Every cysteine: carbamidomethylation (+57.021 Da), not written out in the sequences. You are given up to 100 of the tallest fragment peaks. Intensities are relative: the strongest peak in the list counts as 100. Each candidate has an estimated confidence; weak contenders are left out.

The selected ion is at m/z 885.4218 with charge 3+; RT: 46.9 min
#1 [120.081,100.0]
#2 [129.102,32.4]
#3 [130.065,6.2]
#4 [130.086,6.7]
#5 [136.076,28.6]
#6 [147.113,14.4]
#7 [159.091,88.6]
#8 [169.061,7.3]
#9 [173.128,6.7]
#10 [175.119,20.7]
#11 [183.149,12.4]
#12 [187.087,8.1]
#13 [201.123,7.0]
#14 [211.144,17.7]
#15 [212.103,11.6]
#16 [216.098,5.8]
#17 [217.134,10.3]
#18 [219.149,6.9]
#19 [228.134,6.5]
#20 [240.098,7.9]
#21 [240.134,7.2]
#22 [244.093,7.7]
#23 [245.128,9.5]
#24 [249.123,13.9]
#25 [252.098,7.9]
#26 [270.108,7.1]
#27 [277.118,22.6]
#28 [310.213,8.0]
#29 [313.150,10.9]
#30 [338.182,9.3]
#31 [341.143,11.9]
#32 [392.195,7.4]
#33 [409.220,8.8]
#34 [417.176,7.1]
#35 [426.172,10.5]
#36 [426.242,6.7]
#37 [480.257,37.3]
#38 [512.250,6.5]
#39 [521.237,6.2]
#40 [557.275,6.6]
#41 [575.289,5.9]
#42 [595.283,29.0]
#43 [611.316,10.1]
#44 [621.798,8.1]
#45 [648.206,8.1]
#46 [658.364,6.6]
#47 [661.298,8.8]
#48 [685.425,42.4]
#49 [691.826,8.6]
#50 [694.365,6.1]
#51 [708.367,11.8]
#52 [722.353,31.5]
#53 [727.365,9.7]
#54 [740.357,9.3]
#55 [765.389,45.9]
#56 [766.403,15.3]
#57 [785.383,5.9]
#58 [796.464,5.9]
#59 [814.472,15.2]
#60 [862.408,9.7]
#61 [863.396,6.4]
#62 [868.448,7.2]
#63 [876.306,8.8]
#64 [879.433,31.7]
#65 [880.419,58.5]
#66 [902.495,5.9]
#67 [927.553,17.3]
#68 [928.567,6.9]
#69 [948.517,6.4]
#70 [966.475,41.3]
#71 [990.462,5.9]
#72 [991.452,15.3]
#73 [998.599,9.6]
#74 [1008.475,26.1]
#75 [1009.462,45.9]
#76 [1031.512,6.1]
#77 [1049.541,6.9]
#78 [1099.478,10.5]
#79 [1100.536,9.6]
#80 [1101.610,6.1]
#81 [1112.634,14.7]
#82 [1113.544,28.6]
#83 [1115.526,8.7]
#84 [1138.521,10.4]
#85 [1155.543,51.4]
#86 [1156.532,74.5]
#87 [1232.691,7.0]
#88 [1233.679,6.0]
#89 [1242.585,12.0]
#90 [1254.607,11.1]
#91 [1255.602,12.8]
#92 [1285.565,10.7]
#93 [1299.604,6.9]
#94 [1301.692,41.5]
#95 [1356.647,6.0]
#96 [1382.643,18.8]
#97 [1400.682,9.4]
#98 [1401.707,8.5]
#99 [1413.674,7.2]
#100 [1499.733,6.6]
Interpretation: KIADM(+15.99)FPFFEGTVFENGIDAAYR [almost certain, 99%]
Chemical formula: C123H176N28O36S
Backbone bonds with an ion: 17 of 22
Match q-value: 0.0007
Neutral mass: 2653.244 Da
Ions assigned: 120.081 imm. F, 1155.543 y10, 765.389 y7, 966.475 b8, 480.257 y4, 879.433 y8, 722.353 b6, 595.283 y5, 1113.544 b9, 136.076 imm. Y, 1008.475 y9, 277.118 internal FE, 175.119 y1, 1382.643 b12-H2O, 991.452 y9-NH3, 249.123 internal FE-CO, 1255.602 y11 isotope, 1242.585 b10, 708.367 y6, 1254.607 y11, 1138.521 y10-NH3, 217.134 internal FP-CO, 862.408 y8-NH3, 245.128 internal FP, 338.182 y2, 409.220 y3, 691.826 b12-H2O++, 621.798 b10++, 244.093 internal EN, 392.195 y3-NH3, 201.123 internal TV, 1049.541 b9-CH4SO, 1299.604 b11, 173.128 internal TV-CO, 557.275 b9++, 1499.733 b13, 521.237 internal PFFE, 575.289 b5, 990.462 y9-H2O, 216.098 internal EN-CO

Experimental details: Digestion protease: trypsin. Instrument = Q Exactive HF; fragmentation = HCD.